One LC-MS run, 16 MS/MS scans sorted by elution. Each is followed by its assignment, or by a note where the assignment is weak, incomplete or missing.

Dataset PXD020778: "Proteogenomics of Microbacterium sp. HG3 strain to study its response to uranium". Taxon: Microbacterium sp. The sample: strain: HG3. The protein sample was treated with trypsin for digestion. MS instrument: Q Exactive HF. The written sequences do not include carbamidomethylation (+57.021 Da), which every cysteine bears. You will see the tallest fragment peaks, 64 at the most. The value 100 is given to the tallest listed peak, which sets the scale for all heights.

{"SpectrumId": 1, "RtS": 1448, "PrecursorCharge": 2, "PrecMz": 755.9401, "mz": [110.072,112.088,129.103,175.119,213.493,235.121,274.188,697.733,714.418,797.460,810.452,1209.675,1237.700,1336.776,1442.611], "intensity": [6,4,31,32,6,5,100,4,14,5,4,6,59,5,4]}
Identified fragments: R-NH3 immonium at 112.088, y1 at 175.119, y2 at 274.188, y6 at 714.418, b7 at 797.460, b11 at 1237.700, b12 at 1336.776
Sequences that fit:
1. KALDNVRPTLEVR (probable)
Chemical formula: C65H115N21O20 | Theoretical neutral mass: 1509.8627 Da | Mass error: +1.9 ppm | Matched intensity: 77% | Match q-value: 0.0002

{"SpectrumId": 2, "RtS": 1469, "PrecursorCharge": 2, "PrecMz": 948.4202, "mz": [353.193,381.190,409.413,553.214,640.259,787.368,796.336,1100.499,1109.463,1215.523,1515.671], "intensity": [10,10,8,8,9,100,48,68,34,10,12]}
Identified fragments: a4 at 353.193, b4 at 381.190, y7 at 787.368, b8 at 796.336, y10 at 1100.499, b11 at 1109.463, y11 at 1215.523
Sequences that fit:
1. GVSHGGWDPTDPENGNTR (uncertain)

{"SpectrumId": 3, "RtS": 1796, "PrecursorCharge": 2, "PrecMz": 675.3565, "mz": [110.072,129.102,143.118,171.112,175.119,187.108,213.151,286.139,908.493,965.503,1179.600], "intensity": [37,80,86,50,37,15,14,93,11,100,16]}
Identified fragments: a2 at 143.118, b2 at 171.112, y1 at 175.119, b3 at 286.139, y8 at 965.503, y10 at 1179.600
Sequences that fit:
1. GIDVGAKEEIYR (probable)
Chemical formula: C59H96N16O20 | Theoretical neutral mass: 1348.6987 Da | Mass error: -0.2 ppm | Matched intensity: 71% | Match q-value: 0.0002

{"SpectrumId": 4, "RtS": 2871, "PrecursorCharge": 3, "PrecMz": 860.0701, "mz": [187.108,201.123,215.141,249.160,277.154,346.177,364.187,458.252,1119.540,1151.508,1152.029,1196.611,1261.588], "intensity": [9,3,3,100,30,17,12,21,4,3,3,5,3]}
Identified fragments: int(SV) at 187.108, int(IS) at 201.123, a2 at 249.160, b2 at 277.154, b3-H2O at 346.177, b3 at 364.187, y22^2 at 1151.508, y11 at 1196.611
Sequences that fit:
1. YISVDGGM[Oxidation]SDNARPALYGAQYSAR (uncertain)

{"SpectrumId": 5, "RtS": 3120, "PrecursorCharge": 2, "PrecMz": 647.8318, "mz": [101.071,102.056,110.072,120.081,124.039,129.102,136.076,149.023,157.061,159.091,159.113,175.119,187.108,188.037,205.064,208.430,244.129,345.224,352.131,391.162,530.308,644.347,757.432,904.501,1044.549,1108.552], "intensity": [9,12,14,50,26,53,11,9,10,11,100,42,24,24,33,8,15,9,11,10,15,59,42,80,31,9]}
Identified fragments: Q immonium at 101.071, F immonium at 120.081, a2 at 159.113, y1 at 175.119, b2 at 187.108, int(GM[Oxidation]) at 205.064, b3 at 244.129, y3 at 345.224, int(GM[Oxidation]F) at 352.131, b4 at 391.162, y5 at 530.308, y6 at 644.347, y7 at 757.432, y8 at 904.501, y10 at 1108.552
Sequences that fit:
1. SVGM[Oxidation]FLNGQGIR (secure)
Chemical formula: C55H91N17O17S | Theoretical neutral mass: 1293.6500 Da | Mass error: -0.7 ppm | Matched intensity: 71% | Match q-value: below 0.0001

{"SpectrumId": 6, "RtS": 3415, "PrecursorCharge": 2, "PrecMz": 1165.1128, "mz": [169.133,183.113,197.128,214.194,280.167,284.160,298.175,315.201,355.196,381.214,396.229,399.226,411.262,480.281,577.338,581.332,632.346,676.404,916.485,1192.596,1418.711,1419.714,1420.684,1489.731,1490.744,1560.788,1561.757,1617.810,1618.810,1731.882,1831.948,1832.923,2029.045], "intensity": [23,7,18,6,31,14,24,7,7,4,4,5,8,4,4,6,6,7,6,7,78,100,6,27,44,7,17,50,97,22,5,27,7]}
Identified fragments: b2-H2O at 183.113, b3-H2O at 284.160, y3-NH3 at 298.175, y3 at 315.201, y4-NH3 at 355.196, b4-H2O at 381.214, b4 at 399.226, int(PVTI) at 411.262, b5-H2O at 480.281, b6-H2O at 581.332, y6 at 632.346, y8 at 916.485, y10 at 1192.596, y12 at 1418.711, y12 isotope at 1419.714, y13 at 1489.731, y13 isotope at 1490.744, y14 at 1560.788, y15 at 1617.810, y15 isotope at 1618.810, y17 at 1831.948
Sequences that fit:
1. VTTPVTIGAAPEFEQRPYGPAK (probable)
Chemical formula: C106H165N27O32 | Theoretical neutral mass: 2328.2114 Da | Mass error: -0.1 ppm | Matched intensity: 75% | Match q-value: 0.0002

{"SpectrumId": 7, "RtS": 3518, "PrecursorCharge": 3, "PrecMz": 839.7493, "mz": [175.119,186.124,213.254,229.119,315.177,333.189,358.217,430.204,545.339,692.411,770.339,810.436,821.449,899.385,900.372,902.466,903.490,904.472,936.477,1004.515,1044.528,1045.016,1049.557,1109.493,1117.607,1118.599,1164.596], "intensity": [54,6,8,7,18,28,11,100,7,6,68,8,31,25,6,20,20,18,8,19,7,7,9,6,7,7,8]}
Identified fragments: y1 at 175.119, int(VE) at 229.119, b3 at 315.177, b4 at 430.204, y5 at 545.339, y6 at 692.411, b7 at 770.339, y7 at 821.449, b8 at 899.385, y8 at 936.477, y18^2 at 1044.528, y9 at 1049.557, b10-NH3 at 1109.493
Sequences that fit:
1. ASRDPQDEARVENLDEFVAVTR (probable)
Chemical formula: C105H169N33O39 | Theoretical neutral mass: 2516.2255 Da | Mass error: +0.2 ppm | Matched intensity: 67% | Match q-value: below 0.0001

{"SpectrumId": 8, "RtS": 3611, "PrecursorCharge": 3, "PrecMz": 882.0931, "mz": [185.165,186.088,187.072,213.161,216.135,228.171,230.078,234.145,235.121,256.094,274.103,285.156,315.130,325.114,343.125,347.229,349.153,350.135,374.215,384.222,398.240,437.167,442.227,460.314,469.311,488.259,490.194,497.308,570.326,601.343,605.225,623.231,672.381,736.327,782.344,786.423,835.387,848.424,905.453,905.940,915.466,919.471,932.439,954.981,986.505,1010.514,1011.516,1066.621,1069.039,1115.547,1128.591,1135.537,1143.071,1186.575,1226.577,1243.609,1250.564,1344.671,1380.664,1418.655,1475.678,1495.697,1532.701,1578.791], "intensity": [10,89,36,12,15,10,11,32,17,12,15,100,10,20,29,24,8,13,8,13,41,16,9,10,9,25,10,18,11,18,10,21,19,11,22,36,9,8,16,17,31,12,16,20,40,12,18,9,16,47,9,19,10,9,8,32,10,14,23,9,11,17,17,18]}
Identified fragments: int(IV-CO) at 185.165, b2 at 187.072, int(IV) at 213.161, int(SK) at 216.135, int(KV) at 228.171, b3-H2O at 256.094, b3 at 274.103, int(AEN) at 315.130, b4-H2O at 343.125, int(SFD) at 350.135, y3 at 374.215, int(DSSF) at 437.167, y4 at 488.259, b5-H2O at 490.194, y5 at 601.343, b6-H2O at 605.225, b6 at 623.231, y6 at 672.381, y7 at 786.423, b8 at 835.387, y16^2 at 905.453, y8 at 915.466, y17^2 at 954.981, y9 at 986.505, y18^2 at 1011.516, y19^2 at 1069.039, y10 at 1115.547, y11-NH3 at 1226.577, y11 at 1243.609, y12 at 1380.664, y13 at 1495.697
Sequences that fit:
1. ADSSFDIVSKVDHQEAENALNQAR (secure)
Chemical formula: C110H174N34O42 | Theoretical neutral mass: 2643.2525 Da | Mass error: +1.9 ppm | Matched intensity: 48% | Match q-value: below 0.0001
Likely co-fragmented peptide: GQVIVKPGSVTPHTDFEGTAYILSK (3+), giving b2 at 186.088, y2 at 234.145, b3 at 285.156, y3 at 347.229, b4 at 398.240, y4 at 460.314, b5 at 497.308, b11 at 1066.621, y10 at 1128.591, y12 at 1344.671, y14 at 1578.791

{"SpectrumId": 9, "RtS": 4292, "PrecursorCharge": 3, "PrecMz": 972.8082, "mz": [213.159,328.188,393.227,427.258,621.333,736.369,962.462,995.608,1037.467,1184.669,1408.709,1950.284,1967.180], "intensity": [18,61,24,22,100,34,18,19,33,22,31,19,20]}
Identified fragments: b2 at 213.159, b3 at 328.188, y3 at 393.227, b4 at 427.258, y5 at 621.333, y6 at 736.369, y9 at 1037.467, b12 at 1408.709
Sequences that fit:
1. IVDVLPERMPEELRSDEGDDVEFAR (probable)
Chemical formula: C124H198N34O45S | Theoretical neutral mass: 2915.3971 Da | Mass error: +1.9 ppm | Matched intensity: 77% | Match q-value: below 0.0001

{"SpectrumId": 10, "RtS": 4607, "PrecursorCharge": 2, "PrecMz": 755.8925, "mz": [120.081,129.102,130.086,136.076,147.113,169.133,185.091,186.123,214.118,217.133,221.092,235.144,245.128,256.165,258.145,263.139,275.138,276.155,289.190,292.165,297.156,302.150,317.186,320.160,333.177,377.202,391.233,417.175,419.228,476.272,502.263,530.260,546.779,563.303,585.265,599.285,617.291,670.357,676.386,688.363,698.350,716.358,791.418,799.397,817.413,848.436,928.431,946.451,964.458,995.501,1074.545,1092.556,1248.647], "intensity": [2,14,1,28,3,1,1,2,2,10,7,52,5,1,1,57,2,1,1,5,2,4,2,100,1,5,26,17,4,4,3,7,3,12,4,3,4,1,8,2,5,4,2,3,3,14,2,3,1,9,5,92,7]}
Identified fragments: F immonium at 120.081, y1-H2O at 129.102, y1-NH3 at 130.086, Y immonium at 136.076, y1 at 147.113, int(YG) at 221.092, a2 at 235.144, b2-H2O at 245.128, y2-H2O at 258.145, b2 at 263.139, y2 at 276.155, a3 at 292.165, b3-H2O at 302.150, b3 at 320.160, y3 at 377.202, a4 at 391.233, int(PFGD) at 417.175, b4 at 419.228, y4 at 476.272, int(PFGDI) at 530.260, y10^2 at 546.779, y5 at 563.303, int(PFGDIS) at 617.291, y6 at 676.386, y7 at 791.418, y8 at 848.436, y9 at 995.501, y10-H2O at 1074.545, y10 at 1092.556, y12 at 1248.647
Sequences that fit:
1. VYGVPFGDISVTEK (secure)
Chemical formula: C70H107N15O22 | Theoretical neutral mass: 1509.7715 Da | Mass error: -0.7 ppm | Matched intensity: 89% | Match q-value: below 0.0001

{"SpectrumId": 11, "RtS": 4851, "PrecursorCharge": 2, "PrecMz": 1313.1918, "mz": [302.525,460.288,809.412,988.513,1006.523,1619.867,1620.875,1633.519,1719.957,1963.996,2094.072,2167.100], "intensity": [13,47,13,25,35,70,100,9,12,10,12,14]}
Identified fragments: y4 at 460.288, y7 at 809.412, b10-H2O at 988.513, b10 at 1006.523, y14 at 1619.867, y14 isotope at 1620.875
Sequences that fit:
1. KFTGVEGSTVPLKETIESFDAITR (uncertain)

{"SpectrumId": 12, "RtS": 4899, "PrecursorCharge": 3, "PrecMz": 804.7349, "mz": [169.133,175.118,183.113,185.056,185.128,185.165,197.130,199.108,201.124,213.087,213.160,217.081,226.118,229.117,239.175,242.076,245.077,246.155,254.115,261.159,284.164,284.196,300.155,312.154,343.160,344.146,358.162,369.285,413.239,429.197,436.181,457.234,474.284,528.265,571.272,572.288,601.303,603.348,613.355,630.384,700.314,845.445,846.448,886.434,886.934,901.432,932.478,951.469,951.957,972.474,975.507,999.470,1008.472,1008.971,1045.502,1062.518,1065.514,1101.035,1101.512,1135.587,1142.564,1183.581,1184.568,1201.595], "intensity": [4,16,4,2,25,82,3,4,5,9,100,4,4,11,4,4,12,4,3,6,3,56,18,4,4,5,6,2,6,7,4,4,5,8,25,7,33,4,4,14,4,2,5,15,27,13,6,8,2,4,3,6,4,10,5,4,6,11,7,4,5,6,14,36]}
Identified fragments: y1 at 175.118, int(LA) at 185.128, a2 at 185.165, int(LD-CO) at 201.124, int(DP) at 213.087, b2 at 213.160, int(DE-CO) at 217.081, int(LD) at 229.117, int(DE) at 245.077, b3 at 284.196, int(ALD) at 300.155, int(PSSA) at 343.160, int(LDE) at 358.162, int(LALD) at 413.239, int(ALDE) at 429.197, y3 at 474.284, int(PSSALD) at 571.272, y9^2 at 601.303, y4-NH3 at 613.355, y4 at 630.384, y15^2 at 886.434, y15^2 isotope at 886.934, y7 at 975.507, y17-H2O^2 at 999.470, y17^2 at 1008.472, y9-H2O at 1183.581, y9-NH3 at 1184.568, y9 at 1201.595
Sequences that fit:
1. VLALDEPSSALDPETEDRLWR (probable)
Chemical formula: C105H166N28O37 | Theoretical neutral mass: 2411.1969 Da | Mass error: -5.8 ppm | Matched intensity: 75% | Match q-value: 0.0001

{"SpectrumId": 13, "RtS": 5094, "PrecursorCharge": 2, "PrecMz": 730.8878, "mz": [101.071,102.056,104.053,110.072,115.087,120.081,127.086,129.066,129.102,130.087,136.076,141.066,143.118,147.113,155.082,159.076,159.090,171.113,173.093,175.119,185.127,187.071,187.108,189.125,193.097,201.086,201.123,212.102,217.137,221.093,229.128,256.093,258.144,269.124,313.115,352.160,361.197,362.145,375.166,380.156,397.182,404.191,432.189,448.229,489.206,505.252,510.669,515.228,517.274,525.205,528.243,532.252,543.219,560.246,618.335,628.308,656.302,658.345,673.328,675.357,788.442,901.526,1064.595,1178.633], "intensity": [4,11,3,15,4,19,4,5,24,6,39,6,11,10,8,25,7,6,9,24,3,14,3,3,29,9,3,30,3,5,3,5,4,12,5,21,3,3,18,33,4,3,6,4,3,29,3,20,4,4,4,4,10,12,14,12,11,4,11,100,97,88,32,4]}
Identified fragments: a2 at 101.071, int(GP-CO) at 127.086, b2 at 129.066, Y immonium at 136.076, int(IG-CO) at 143.118, int(GP) at 155.082, W immonium at 159.090, int(IG) at 171.113, y1 at 175.119, int(PN) at 212.102, int(LGS) at 258.144, int(GPN) at 269.124, y2 at 361.197, int(PNY) at 375.166, b5-NH3 at 380.156, b5 at 397.182, int(GPNY) at 432.189, y3 at 448.229, y4 at 505.252, a6 at 532.252, b6-NH3 at 543.219, b6 at 560.246, y5 at 618.335, b7-NH3 at 656.302, y12-NH3^2 at 658.345, b7 at 673.328, y6 at 675.357, y7 at 788.442, y8 at 901.526, y9 at 1064.595, y10 at 1178.633
Sequences that fit:
1. AGGPNYLIGLGSWR (secure)
Chemical formula: C67H101N19O18 | Theoretical neutral mass: 1459.7572 Da | Mass error: +2.6 ppm | Matched intensity: 68% | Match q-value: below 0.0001

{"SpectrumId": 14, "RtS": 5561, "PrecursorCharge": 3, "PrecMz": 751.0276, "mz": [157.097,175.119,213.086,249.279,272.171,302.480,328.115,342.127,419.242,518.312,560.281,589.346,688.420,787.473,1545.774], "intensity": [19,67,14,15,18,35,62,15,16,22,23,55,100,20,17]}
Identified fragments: int(GV) at 157.097, y1 at 175.119, int(PD) at 213.086, y2 at 272.171, int(PDD) at 328.115, y3 at 419.242, y4 at 518.312, y5 at 589.346, y6 at 688.420, y7 at 787.473, y15 at 1545.774
Sequences that fit:
1. YGVAADEAASAPDDMVVAVFPR (favoured)
2. YGVAGDDAVAAPDDM[Oxidation]VVAVFPR (outside chance)
Different peptides fit this precursor.

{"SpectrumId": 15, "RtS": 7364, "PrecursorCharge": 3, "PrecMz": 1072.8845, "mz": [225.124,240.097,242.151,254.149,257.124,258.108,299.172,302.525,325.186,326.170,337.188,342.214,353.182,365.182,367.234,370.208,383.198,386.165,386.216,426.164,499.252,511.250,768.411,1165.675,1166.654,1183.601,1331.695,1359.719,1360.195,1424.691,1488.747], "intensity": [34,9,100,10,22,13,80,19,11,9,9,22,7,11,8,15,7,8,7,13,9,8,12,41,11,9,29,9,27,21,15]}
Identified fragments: b2-NH3 at 225.124, int(GAE-H2O) at 240.097, b2 at 242.151, int(GPV) at 254.149, int(QGA) at 257.124, int(GAE) at 258.108, b3 at 299.172, a4 at 342.214, b4-NH3 at 353.182, int(PVVA) at 367.234, b4 at 370.208, int(QGAE) at 386.165, y3 at 386.216, b5 at 499.252, y6 at 768.411, y9 at 1165.675, y20^2 at 1183.601, y24^2 at 1359.719
Sequences that fit:
1. LQGAEGPVVAVSDFMHAVQDQIRPWVPNR (probable)
Chemical formula: C143H222N42O41S | Theoretical neutral mass: 3215.6298 Da | Mass error: +0.6 ppm | Matched intensity: 69% | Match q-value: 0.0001

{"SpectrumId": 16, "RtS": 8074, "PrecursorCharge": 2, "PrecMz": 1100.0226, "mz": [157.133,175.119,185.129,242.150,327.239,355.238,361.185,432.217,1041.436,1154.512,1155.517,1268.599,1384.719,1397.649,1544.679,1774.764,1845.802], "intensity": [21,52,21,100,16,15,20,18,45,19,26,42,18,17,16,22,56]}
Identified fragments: a2 at 157.133, y1 at 175.119, b2 at 185.129, b3 at 242.150, a4 at 327.239, b4 at 355.238, y3 at 361.185, y4 at 432.217, y9 at 1041.436, y10 at 1154.512, y10 isotope at 1155.517
Sequences that fit:
1. ALGLADDFELIEDMYAAADR (probable)
Chemical formula: C96H147N23O34S | Theoretical neutral mass: 2198.0201 Da | Mass error: +4.8 ppm | Matched intensity: 67% | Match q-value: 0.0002